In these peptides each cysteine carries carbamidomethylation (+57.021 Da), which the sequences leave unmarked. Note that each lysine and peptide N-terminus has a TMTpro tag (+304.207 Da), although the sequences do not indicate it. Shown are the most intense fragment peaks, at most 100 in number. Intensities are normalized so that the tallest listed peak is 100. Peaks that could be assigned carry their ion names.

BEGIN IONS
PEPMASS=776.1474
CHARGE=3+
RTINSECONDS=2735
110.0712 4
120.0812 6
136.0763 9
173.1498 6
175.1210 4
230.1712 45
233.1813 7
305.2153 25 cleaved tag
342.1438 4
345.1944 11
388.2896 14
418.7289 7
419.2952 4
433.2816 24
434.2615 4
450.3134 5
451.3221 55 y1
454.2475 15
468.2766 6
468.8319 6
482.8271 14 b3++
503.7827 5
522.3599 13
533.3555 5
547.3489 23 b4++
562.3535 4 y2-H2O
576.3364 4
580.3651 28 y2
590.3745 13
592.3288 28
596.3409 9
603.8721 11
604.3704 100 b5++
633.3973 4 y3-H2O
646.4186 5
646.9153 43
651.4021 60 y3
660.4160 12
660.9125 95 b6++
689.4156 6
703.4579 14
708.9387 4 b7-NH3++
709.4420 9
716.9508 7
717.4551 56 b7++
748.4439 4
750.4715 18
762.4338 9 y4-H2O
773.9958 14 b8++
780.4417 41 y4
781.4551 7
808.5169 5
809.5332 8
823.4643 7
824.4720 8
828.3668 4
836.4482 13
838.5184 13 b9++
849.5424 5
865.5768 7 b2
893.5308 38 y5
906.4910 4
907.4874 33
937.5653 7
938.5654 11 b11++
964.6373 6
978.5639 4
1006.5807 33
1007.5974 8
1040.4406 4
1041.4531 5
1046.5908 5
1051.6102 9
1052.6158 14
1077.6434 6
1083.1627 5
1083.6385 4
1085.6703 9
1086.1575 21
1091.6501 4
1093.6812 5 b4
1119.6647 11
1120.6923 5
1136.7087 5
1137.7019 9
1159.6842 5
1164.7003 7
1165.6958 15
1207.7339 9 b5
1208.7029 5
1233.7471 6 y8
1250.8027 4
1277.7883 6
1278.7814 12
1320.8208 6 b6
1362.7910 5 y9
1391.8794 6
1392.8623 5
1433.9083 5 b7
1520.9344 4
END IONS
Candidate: QKVENLLLEAEK - secure, 99%
Modifications: only the fixed ones | Formula: C86[13C]21H183N19[15N]6O30 | Monoisotopic mass: 2325.4089 Da | Error: +4.9 ppm | Matched intensity: 47% | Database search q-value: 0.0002 | Source protein: Rho-associated protein kinase 2 (Rock2, P70336) | Location: 748-759 | Observed mass: 2325.420 Da
Probably co-isolated: ESAPFAVIGSNTVVEAK, charge 3, m/z 776.44; its peaks: y2 522.3599, b3 592.3288, y4 750.4715, b5 836.4482, y5 849.5424, b6 907.4874

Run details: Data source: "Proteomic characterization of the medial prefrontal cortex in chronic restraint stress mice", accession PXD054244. The sample comes from Mus musculus. Peptides were produced with trypsin as the protease. Mass spectrometer: Orbitrap Fusion Lumos.